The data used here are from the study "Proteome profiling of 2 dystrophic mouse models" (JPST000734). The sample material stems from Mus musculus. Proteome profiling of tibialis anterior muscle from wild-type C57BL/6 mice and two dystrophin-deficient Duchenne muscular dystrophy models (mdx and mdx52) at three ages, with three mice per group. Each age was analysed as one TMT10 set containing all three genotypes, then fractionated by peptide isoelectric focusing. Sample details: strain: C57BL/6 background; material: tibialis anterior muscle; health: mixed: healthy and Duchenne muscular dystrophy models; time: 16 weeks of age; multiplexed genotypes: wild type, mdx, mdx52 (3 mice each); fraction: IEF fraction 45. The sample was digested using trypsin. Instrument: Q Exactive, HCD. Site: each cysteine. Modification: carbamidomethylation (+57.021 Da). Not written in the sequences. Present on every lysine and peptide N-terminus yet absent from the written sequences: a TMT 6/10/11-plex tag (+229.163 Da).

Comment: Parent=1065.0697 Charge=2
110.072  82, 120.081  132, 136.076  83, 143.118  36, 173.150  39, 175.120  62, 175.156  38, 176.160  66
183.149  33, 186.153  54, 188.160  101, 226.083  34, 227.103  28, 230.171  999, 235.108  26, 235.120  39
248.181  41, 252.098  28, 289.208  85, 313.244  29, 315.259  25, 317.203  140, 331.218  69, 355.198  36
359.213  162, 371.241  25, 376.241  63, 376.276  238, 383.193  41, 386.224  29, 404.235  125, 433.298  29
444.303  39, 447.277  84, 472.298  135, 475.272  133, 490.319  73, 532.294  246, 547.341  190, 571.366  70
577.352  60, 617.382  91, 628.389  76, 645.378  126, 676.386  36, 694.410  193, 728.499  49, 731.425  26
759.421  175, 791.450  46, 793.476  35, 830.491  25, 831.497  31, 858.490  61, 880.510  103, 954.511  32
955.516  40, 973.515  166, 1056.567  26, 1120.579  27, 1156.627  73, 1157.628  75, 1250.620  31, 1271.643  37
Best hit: SSAGLNVDFESVFGNK (high)
Formula: C89[13C]8H151N21[15N]2O30 | Precursor error: +2.0 ppm | Explained intensity: 67% | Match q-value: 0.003 | Organism: Mus musculus | Termini: one end was not made by the enzyme
Fragment ions:
ion	m/z
Imm-F	120.081
tag ion	230.171
a1	289.208
b1	317.203
a2	376.241
y1	376.276
b2-18	386.224
b2	404.235
a3	447.277
b3	475.272
y2	490.319
b4	532.294
y3	547.341
a5	617.382
b5	645.378
y4	694.410
a6	731.425
b6	759.421
y5	793.476
a7	830.491
b7	858.490
y6	880.510
b8	973.515
b9	1120.579
y8	1156.627
y8 isotope	1157.628
y9	1271.643